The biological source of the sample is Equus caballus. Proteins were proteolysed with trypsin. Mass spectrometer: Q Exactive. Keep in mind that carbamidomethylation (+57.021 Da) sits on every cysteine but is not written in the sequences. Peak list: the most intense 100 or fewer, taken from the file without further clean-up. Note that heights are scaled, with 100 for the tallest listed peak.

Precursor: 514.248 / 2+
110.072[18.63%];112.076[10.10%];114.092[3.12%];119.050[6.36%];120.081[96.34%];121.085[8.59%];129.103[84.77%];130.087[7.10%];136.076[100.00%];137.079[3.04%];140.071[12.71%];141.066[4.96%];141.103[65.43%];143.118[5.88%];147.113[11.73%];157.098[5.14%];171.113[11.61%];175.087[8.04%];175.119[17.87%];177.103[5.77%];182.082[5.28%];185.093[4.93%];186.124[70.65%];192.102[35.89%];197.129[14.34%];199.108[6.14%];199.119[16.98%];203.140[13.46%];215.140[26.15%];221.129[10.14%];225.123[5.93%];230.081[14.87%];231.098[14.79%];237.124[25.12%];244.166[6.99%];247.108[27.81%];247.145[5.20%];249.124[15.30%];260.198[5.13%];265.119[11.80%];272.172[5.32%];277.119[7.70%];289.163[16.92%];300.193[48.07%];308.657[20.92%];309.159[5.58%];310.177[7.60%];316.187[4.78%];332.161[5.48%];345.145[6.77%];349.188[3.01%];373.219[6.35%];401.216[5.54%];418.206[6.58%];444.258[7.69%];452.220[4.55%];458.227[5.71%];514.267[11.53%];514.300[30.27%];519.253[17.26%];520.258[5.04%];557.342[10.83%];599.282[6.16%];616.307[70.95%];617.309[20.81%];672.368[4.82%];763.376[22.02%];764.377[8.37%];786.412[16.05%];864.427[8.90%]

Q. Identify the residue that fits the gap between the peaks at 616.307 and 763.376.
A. Delta = 147.069; match: phenylalanine (F) (residue mass 147.068).

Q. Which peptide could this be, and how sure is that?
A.
- YTFPTENR (confidence 99%)

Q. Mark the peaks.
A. 136.076 [imm(Y)], 120.081 [imm(F)], 616.307 [y5], 247.108 [b2-H2O], 237.124 [a2], 763.376 [y6], 308.657 [y5^2], 617.309 [y5 M+1], 175.119 [y1], 519.253 [y4], 289.163 [y2], 265.119 [b2], 864.427 [y7], 121.085 [imm(F) M+1], 764.377 [y6 M+1], 418.206 [y3], 599.282 [y5-NH3], 309.159 [y5^2 M+1], 520.258 [y4 M+1], 137.079 [imm(Y) M+1]